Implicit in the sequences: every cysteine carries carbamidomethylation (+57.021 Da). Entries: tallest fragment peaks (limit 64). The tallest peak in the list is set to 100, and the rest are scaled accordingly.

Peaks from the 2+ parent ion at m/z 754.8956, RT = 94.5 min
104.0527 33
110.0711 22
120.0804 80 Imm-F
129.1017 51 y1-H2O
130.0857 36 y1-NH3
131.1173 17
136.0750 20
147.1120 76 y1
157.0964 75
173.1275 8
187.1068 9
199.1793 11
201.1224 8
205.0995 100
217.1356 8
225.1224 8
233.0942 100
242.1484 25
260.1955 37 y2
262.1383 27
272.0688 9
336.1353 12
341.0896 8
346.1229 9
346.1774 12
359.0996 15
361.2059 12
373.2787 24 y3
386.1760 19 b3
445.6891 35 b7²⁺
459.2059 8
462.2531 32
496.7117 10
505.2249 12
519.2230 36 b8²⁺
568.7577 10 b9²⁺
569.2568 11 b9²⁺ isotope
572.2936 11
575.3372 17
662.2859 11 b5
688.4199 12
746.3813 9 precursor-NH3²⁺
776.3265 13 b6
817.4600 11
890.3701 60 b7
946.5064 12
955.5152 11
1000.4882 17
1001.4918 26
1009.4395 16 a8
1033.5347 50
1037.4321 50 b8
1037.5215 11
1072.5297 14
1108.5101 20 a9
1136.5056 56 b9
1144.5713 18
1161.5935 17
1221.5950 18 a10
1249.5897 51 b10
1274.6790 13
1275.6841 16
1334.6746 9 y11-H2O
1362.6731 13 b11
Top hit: RNDFENNFVLIK, near certain, 99%
Mods: none
Calculated monoisotopic mass: 1507.7783 Da
Intensity explained: 46%
Protein: Keratin, type II cytoskeletal 8-like (LOC115583920, A0A671XHD7)
Residues: 255-266
Taxon: Sparus aurata
Order taken from the database: R1-D3, F4-E5

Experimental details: In terms of species, the sample is from Sparus aurata. Recorded for this sample: material: skin mucus; treatment: hypoxia. The sample was digested using trypsin. Spectra from Q Exactive.